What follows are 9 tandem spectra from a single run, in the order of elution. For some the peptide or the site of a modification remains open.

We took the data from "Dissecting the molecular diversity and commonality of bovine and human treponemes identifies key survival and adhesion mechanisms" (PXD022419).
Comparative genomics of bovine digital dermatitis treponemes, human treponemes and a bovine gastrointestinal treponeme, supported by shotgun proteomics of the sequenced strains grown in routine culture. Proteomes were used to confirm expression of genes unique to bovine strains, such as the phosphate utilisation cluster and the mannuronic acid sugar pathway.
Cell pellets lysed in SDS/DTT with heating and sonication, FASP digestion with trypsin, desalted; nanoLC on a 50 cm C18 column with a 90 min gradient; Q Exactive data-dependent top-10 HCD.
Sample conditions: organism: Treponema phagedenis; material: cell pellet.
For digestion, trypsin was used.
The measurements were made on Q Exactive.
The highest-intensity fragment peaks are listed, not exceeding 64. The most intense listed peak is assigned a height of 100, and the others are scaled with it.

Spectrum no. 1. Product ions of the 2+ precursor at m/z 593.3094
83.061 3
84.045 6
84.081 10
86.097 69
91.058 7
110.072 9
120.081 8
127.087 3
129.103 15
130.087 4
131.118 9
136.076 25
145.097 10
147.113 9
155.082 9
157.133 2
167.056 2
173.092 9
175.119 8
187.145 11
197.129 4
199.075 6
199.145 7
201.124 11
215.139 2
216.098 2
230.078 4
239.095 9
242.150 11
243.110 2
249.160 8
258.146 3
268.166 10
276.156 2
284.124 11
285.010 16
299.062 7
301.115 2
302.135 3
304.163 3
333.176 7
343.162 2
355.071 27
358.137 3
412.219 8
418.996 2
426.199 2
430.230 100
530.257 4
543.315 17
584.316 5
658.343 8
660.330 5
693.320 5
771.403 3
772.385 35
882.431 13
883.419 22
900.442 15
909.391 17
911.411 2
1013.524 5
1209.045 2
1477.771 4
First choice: ATLQNN(deam)LPGEK (prob. 98%)
Fragment matches: 84.045 imm(E-H2O), 84.081 imm(K-NH3), 86.097 imm(L/I), 129.103 y1-H2O, 130.087 y1-NH3, 145.097 a2, 147.113 y1, 155.082 b2-H2O, 173.092 b2, 187.145 TL-CO internal, 197.129 TL-H2O internal, 215.139 TL internal, 230.078 NN(deam) internal, 242.150 LQ internal, 243.110 QN internal, 258.146 y2-H2O, 268.166 b3-H2O, 276.156 y2, 284.124 PGE internal, 333.176 y3, 343.162 NN(deam)L internal, 358.137 QNN(deam) internal, 412.219 y4-H2O, 430.230 y4, 543.315 y5, 658.343 y6, 772.385 y7, 882.431 y8-H2O, 883.419 y8-NH3, 900.442 y8, 1013.524 y9

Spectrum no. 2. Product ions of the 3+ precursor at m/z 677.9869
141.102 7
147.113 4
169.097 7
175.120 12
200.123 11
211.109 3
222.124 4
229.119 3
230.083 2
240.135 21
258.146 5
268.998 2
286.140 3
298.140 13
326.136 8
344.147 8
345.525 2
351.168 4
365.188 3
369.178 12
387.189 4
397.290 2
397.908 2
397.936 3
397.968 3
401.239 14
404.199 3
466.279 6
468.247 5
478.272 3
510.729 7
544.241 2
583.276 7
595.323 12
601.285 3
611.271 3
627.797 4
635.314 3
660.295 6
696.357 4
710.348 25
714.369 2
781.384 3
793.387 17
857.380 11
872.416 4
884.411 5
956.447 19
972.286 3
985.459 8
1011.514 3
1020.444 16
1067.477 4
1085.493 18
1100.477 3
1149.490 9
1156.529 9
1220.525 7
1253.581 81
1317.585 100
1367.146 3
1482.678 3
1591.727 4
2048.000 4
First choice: EKEVDIPAEYM(ox)DEYKR with an M+1 precursor (prob. 99%)
Fragment matches: 141.102 PA-CO internal, 169.097 PA internal, 175.120 y1, 211.109 EV-H2O internal, 229.119 EV internal, 240.135 b2-H2O, 258.146 b2, 298.140 PAE internal, 326.136 EVD-H2O internal, 344.147 EVD internal, 369.178 b3-H2O, 387.189 b3, 466.279 y3, 468.247 b4-H2O, 510.729 y7++, 583.276 b5-H2O, 595.323 y4, 601.285 b5, 696.357 b6-H2O, 710.348 y5, 714.369 b6, 793.387 y6-CH4SO, 857.380 y6, 956.447 y7-CH4SO, 1020.444 y7, 1085.493 y8-CH4SO, 1149.490 y8, 1156.529 y9-CH4SO, 1220.525 y9, 1253.581 y10-CH4SO, 1317.585 y10

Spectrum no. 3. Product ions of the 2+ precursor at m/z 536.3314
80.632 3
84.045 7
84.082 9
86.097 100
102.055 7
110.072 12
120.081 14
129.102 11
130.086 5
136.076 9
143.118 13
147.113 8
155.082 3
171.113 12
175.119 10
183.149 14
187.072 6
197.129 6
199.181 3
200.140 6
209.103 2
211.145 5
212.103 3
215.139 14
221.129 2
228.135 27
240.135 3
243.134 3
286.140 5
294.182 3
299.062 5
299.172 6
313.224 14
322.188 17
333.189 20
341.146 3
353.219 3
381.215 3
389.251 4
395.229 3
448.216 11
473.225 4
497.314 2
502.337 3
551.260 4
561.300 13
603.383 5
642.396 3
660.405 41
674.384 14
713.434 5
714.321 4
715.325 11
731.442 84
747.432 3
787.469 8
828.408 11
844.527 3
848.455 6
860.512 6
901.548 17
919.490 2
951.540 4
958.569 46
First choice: IGGIAGTIITR (prob. 99%)
Fragment matches: 86.097 imm(L/I), 143.118 a2, 171.113 b2, 175.119 y1, 197.129 TI-H2O internal, 200.140 a3, 215.139 TI internal, 228.135 b3, 299.172 GGIA internal, 389.251 y3, 502.337 y4, 603.383 y5, 642.396 y6-H2O, 660.405 y6, 713.434 y7-H2O, 731.442 y7, 844.527 y8, 901.548 y9, 958.569 y10

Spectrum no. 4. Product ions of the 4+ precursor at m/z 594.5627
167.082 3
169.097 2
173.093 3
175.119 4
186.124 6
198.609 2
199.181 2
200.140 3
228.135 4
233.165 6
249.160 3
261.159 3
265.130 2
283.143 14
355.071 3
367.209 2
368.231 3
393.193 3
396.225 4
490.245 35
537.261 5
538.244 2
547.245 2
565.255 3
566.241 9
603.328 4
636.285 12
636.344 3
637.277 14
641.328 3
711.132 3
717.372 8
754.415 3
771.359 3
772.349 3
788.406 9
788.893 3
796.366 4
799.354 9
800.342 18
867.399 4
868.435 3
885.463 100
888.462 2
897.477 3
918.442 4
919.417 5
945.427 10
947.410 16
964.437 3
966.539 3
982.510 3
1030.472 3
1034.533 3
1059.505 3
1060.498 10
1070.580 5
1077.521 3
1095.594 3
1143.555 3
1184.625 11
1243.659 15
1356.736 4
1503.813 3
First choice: QMVSHAYFLINGKPANIPSMR with an M+1 precursor (prob. 70%); else QMVSHAYFLLNGKPANIPSMR with an M+1 precursor (prob. 30%)
Leucine and isoleucine cannot be told apart here.
Fragment matches (first sequence): 169.097 PA internal, 175.119 y1, 186.124 GK internal, 200.140 IN-CO internal, 228.135 IN internal, 233.165 FL-CO internal, 261.159 FL internal, 283.143 PAN internal, 393.193 y3, 396.225 PANI internal, 490.245 y4, 565.255 b5-H2O, 566.241 b5-NH3, 603.328 y5, 637.277 b6-NH3, 717.372 y6, 788.406 y7, 799.354 b7-H2O, 800.342 b7-NH3, 868.435 y8-NH3, 885.463 y8, 947.410 b8-NH3, 964.437 b8, 982.510 b18-H2O++, 1059.505 b9-H2O, 1060.498 b9-NH3, 1070.580 y10, 1077.521 b9, 1184.625 y11

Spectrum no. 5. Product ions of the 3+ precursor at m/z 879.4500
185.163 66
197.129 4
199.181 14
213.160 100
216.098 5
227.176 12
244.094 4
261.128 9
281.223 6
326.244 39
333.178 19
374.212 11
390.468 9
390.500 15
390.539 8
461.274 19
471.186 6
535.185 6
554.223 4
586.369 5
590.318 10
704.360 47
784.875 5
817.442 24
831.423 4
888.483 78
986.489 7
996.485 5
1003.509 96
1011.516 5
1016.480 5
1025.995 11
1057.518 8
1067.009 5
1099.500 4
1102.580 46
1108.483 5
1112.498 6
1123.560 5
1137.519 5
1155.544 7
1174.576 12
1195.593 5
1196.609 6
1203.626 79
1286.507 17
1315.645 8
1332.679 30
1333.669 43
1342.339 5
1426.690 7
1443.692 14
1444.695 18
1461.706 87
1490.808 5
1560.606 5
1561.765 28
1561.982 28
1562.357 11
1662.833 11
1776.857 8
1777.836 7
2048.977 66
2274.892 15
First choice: VIILM(ox)GSGADTVEETVDALNEKGEK with an M+2 precursor (prob. 99%)
Fragment matches: 185.163 a2, 199.181 II-CO internal, 213.160 b2, 216.098 SGA internal, 227.176 II internal, 244.094 NE internal, 261.128 LM(ox) internal, 326.244 b3, 333.178 y3, 374.212 ILM(ox) internal, 461.274 y4, 586.369 b5, 590.318 y5, 704.360 y6, 817.442 y7, 831.423 y15++, 888.483 y8, 986.489 y9-NH3, 996.485 y19++, 1003.509 y9, 1016.480 y20-NH3++, 1102.580 y10, 1203.626 y11, 1315.645 y12-NH3, 1332.679 y12, 1443.692 y13-H2O, 1444.695 y13-NH3, 1461.706 y13, 1776.857 y16, 2048.977 y20

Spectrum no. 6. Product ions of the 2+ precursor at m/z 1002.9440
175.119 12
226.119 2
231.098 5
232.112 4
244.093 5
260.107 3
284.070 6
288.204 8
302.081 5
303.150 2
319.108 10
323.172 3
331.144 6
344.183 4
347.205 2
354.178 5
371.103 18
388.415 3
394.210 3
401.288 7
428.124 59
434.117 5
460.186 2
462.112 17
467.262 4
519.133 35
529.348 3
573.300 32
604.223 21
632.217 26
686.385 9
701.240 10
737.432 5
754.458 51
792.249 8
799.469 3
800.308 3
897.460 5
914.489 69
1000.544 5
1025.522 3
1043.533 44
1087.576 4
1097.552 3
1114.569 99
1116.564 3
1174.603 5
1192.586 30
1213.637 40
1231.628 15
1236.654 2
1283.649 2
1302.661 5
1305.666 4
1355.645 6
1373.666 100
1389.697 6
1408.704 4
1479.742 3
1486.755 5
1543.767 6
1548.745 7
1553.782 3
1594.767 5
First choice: C(pyrocam)TGC(cam)GIC(cam)VAEC(cam)PQQILR (prob. 70%)
Fragment matches: 175.119 y1, 226.119 PQ internal, 232.112 C(cam)V-CO internal, 260.107 C(cam)V internal, 284.070 b3-H2O, 288.204 y2, 302.081 b3, 319.108 TGC(cam) internal, 331.144 C(cam)GI internal, 354.178 PQQ internal, 401.288 y3, 434.117 a4, 460.186 C(cam)VAE internal, 462.112 b4, 467.262 PQQI internal, 519.133 b5, 529.348 y4, 604.223 a6, 632.217 b6, 737.432 y6-NH3, 754.458 y6, 792.249 b7, 897.460 y7-NH3, 914.489 y7, 1025.522 y8-H2O, 1043.533 y8, 1097.552 y9-NH3, 1114.569 y9, 1213.637 y10, 1373.666 y11, 1486.755 y12, 1543.767 y13

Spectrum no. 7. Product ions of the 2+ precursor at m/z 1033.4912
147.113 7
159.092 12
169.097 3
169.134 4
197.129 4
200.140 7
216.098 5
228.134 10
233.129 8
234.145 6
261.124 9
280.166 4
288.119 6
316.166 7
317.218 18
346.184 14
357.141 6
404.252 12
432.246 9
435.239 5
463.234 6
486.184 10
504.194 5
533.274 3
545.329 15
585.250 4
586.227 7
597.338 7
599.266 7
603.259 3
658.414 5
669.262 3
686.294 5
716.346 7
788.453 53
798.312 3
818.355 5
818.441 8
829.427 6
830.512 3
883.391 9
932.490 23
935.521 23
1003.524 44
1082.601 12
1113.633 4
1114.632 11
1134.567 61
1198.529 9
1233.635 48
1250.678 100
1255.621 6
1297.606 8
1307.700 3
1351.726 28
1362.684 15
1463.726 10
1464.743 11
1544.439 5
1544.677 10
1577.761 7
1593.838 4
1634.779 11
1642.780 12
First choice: WSGTGNTEVMANC(cam)ILDGLK (prob. 99%)
Fragment matches: 147.113 y1, 159.092 imm(W), 216.098 GTG internal, 317.218 y3, 432.246 y4, 545.329 y5, 585.250 b6-H2O, 586.227 b6-NH3, 603.259 b6, 658.414 y6, 686.294 b7-H2O, 818.441 y7, 932.490 y8, 1003.524 y9, 1134.567 y10, 1233.635 y11, 1362.684 y12, 1463.726 y13, 1577.761 y14, 1634.779 y15

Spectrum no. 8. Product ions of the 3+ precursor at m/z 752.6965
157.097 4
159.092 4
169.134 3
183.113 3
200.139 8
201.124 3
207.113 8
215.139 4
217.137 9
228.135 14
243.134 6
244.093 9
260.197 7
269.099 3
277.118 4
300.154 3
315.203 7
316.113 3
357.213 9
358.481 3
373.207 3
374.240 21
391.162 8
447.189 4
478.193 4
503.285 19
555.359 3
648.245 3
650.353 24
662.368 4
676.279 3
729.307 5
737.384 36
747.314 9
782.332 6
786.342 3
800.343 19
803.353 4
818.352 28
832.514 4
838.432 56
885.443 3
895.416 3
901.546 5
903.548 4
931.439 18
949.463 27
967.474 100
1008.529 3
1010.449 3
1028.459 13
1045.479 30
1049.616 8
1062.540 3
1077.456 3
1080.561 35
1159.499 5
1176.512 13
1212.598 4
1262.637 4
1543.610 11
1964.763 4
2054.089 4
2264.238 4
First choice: VGSSTDEAALNMIETSFENLK (prob. 99%)
Fragment matches: 157.097 b2, 200.139 LN-CO internal, 215.139 IE-CO internal, 228.135 LN internal, 243.134 IE internal, 244.093 EN internal, 260.197 y2, 277.118 FE internal, 316.113 DEA internal, 357.213 y3-NH3, 374.240 y3, 391.162 FEN internal, 478.193 SFEN internal, 503.285 y4, 650.353 y5, 676.279 b7, 729.307 b8-H2O, 737.384 y6, 747.314 b8, 800.343 b9-H2O, 818.352 b9, 838.432 y7, 931.439 b10, 949.463 y8-H2O, 967.474 y8, 1028.459 b11-NH3, 1045.479 b11, 1062.540 y9-H2O, 1080.561 y9, 1159.499 b12-NH3, 1176.512 b12

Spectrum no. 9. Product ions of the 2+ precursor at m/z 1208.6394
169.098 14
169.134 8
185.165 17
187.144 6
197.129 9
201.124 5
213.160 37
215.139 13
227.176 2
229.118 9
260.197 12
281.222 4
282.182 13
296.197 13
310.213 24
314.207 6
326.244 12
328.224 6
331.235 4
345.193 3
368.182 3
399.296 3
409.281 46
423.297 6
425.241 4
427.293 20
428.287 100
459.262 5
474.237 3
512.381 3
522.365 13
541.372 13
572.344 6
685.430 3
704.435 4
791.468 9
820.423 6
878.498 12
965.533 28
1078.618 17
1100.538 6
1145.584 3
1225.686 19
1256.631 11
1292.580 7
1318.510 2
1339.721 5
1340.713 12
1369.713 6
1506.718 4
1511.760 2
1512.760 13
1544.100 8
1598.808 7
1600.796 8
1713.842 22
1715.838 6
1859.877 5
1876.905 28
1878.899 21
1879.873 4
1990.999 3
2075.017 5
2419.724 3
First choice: VLLTIYNSGDN(deam)FLSSSYLPALK (prob. 55%); else VLLTIYN(deam)SGDNFLSSSYLPALK (prob. 40%)
Positional isomers that this scan does not fully resolve.
Fragment matches (first sequence): 169.098 PA internal, 185.165 a2, 187.144 LT-CO internal, 197.129 LT-H2O internal, 201.124 LS internal, 213.160 b2, 215.139 LT internal, 227.176 LL internal, 260.197 y2, 282.182 LPA internal, 310.213 LLT-H2O internal, 314.207 y3-NH3, 326.244 b3, 328.224 LLT internal, 331.235 y3, 399.296 a4, 409.281 b4-H2O, 427.293 b4, 428.287 y4, 522.365 b5-H2O, 541.372 y5, 685.430 b6-H2O, 704.435 y6, 791.468 y7, 878.498 y8, 965.533 y9, 1078.618 y10, 1225.686 y11, 1340.713 y12, 1512.760 y14, 1713.842 y16, 1859.877 y17-NH3, 1876.905 y17